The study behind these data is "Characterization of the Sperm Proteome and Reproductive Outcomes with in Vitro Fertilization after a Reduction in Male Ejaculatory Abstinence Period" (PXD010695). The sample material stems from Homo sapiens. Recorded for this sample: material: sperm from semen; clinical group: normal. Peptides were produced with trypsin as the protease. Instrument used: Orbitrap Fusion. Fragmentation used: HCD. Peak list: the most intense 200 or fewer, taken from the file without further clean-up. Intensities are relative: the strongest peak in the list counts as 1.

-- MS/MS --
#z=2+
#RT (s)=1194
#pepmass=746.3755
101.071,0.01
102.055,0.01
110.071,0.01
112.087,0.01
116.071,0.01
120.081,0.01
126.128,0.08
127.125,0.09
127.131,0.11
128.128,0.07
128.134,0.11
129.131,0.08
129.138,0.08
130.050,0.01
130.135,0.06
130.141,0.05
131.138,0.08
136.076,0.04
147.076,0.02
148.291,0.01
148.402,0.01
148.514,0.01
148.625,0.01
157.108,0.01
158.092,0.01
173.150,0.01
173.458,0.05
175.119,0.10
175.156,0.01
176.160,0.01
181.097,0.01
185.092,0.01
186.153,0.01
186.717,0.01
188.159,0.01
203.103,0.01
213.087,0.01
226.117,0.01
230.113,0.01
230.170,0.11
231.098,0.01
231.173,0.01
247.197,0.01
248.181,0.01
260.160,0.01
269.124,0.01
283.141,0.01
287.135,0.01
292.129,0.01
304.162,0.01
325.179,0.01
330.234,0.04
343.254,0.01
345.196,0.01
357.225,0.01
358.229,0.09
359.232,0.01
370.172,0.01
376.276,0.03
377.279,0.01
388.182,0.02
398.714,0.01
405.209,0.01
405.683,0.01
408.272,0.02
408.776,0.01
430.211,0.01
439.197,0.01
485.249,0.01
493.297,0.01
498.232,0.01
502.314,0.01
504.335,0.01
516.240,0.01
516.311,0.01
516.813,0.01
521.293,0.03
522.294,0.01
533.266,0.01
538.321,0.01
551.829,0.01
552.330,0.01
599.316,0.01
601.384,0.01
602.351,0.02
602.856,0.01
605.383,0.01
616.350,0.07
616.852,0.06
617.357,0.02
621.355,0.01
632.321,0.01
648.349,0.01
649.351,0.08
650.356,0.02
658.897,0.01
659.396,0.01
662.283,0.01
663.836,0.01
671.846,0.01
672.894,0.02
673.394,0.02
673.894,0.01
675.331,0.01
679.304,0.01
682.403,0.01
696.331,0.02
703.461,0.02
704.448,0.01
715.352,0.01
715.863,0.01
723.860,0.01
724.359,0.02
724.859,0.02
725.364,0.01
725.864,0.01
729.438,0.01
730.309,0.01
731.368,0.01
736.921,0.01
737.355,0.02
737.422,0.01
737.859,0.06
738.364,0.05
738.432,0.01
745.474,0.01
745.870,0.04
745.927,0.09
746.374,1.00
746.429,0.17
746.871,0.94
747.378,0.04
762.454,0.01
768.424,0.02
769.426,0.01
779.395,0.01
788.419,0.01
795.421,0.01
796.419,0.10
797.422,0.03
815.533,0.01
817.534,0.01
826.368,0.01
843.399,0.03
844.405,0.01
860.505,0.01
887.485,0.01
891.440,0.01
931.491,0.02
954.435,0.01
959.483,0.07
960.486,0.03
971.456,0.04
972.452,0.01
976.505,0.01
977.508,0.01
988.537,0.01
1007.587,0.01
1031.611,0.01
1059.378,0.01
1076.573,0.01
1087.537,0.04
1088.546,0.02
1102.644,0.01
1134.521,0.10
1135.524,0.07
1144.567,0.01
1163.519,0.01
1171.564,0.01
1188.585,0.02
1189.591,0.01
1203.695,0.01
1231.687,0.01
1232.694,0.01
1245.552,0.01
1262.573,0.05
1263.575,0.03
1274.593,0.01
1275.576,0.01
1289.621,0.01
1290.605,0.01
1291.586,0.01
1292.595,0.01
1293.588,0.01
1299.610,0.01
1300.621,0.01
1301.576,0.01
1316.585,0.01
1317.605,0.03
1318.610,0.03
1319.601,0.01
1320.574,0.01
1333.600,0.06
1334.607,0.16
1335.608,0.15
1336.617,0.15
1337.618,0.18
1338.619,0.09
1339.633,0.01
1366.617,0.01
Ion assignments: 175.119 y1+ +R; 304.162 y2+ +E; 405.209 y3+ +T; 533.266 y4+ +Q; 696.331 y5+ +Y; 843.399 y6+ +F; 971.456 y7+ +Q; 1134.521 y8+ +Y; 358.229 b1+ +[TMT6plex]-Q; 521.293 b2+ +Y; 649.351 b3+ +Q; 796.419 b4+ +F; 959.483 b5+ +Y; 1087.537 b6+ +Q; 1188.585 b7+ +T; 157.108 y1-H2O+; 158.092 y1-NH3+; 287.135 y2-NH3+; 388.182 y3-NH3+; 516.240 y4-NH3+; 679.304 y5-NH3+; 826.368 y6-NH3+; 954.435 y7-NH3+; 632.321 b3-NH3+; 779.395 b4-NH3+; 1171.564 b7-NH3+; 1299.610 b8-H2O+; 330.234 a1+; 493.297 a2+; 621.355 a3+; 768.424 a4+; 931.491 a5+; 737.859 precursor-NH3++; 746.374 precursor++; 439.197 internal YQF; 101.071 imm. Q; 102.055 imm. E; 112.087 imm. R-NH3; 120.081 imm. F; 136.076 imm. Y; 230.170 intact tag; 126.128 reporter; 127.125 reporter; 127.131 reporter; 128.128 reporter; 128.134 reporter; 129.131 reporter; 129.138 reporter; 130.135 reporter; 130.141 reporter; 131.138 reporter; 231.173 intact tag 13C; 359.232 b1+ 13C; 522.294 b2+ 13C; 650.356 b3+ 13C; 738.364 precursor-NH3++ 13C; 746.871 precursor++ 13C; 747.378 precursor++ 13C2; 769.426 a4+ 13C; 797.422 b4+ 13C; 844.405 y6+ 13C; 960.486 b5+ 13C; 972.452 y7+ 13C; 1088.546 b6+ 13C; 1135.524 y8+ 13C; 1189.591 b7+ 13C; 1300.621 b8-H2O+ 13C
ID: [TMT6plex]-QYQFYQTER
Est. probability: 99%
Modified residues: a TMT 6/10/11-plex tag on the N-terminus | Elemental formula: C65[13C]4H99N16[15N]O20 | Calculated monoisotopic mass: 1490.7357 Da | Precursor error: +0.5 ppm | Protein match: Cilia- and flagella- associated protein 210 (CFAP210, Q0VFZ6) | Residues: 143-151 | Organism: Homo sapiens | Order not shown by the fragments: none
Probable co-eluting peptide: [TMT6plex]-DC[Carbamidomethyl]AVIVTQK[TMT6plex], 2+, precursor 746.44. Ions: 376.276 y1+; 504.335 y2+; 605.383 y3+; 675.331 b4+; 704.448 y4+; 788.419 b5+; 817.534 y5+; 887.485 b6+; 988.537 b7+